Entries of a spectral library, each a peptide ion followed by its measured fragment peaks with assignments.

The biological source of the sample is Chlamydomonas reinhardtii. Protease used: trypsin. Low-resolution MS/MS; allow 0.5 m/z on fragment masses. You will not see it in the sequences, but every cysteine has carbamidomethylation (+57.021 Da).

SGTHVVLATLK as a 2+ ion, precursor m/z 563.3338
348.2;10
416.3;8
441.1;25 [y8²⁺]
471.0;60
471.9;6
478.4;12
479.3;6
482.3;10 [b5]
491.5;11 [y9²⁺]
494.5;23
495.2;7
499.0;17
499.8;11
500.5;5
507.0;12
509.1;6
517.5;14
519.5;40
520.3;6
531.3;11
532.3;6
541.0;29
541.8;5
545.2;21 [y5]
546.1;9 [y5 13C]
548.0;8
551.2;28
554.1;100 [p-H2O²⁺]
554.9;31
612.4;8
644.5;12 [y6]
646.4;23
647.3;10
699.4;5
700.1;8
743.5;8 [y7]
777.5;22
778.4;12
940.5;14
941.5;13
Estimated probability: 0.99